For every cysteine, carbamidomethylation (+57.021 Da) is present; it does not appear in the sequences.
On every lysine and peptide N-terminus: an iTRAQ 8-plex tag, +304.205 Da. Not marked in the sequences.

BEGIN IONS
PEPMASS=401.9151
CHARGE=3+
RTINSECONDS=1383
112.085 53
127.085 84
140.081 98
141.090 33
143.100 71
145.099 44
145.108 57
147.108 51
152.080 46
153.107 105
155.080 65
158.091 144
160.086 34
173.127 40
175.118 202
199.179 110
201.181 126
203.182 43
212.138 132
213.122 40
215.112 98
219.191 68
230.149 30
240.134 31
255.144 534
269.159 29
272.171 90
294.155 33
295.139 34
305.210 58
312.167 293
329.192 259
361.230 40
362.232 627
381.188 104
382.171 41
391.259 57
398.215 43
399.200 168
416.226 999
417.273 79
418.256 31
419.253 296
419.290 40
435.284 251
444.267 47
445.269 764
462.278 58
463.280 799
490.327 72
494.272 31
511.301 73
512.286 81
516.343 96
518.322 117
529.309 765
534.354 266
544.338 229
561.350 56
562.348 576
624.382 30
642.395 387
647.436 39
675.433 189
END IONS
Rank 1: GTVLLSGPR
Confidence in the match: 99%
Formula: C46[13C]7H94N15[15N]O15; Monoisotopic mass: 1202.7290 Da; Precursor mass error: -4.6 ppm; Intensity explained: 76%; From protein: Large ribosomal subunit protein eL18 (Rpl18, P35980); Location: 135-143; Protein's organism: Mus musculus; Precursor neutral mass: 1202.723 Da; Residues the ladder does not order: none
Annotation: imm R-NH3 = 112.085; internal GP-CO = 127.085; internal GP = 155.080; y1-NH3 = 158.091; y1 = 175.118; y2-NH3 = 255.144; y2 = 272.171; tag ion = 305.210; y3-NH3 = 312.167; y3 = 329.192; b1 = 362.232; y4-H2O = 398.215; y4-NH3 = 399.200; y4 = 416.226; a2 = 435.284; b2-H2O = 445.269; b2 = 463.280; y5-H2O = 511.301; y5-NH3 = 512.286; y5 = 529.309; a3 = 534.354; b3-H2O = 544.338; b3 = 562.348; y6-H2O = 624.382; y6 = 642.395; a4 = 647.436; b4 = 675.433

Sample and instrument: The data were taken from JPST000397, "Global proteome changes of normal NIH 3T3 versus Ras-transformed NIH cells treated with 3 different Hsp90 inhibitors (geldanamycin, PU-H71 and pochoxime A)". The sample under study is from Mus musculus. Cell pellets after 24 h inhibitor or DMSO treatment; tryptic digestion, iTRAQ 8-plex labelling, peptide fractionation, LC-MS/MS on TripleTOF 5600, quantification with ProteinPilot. Conditions of this sample: material: cultured fibroblast cells; time: 24 h treatment; medium: DMEM with 10% fetal bovine serum; mixed in run: normal NIH-3T3 and Ras-transformed NIH-3T3 cells treated with vehicle (DMSO), geldanamycin, PU-H71 or pochoxime A. The proteins underwent trypsin digestion. Mass spectrometer used: TripleTOF 5600.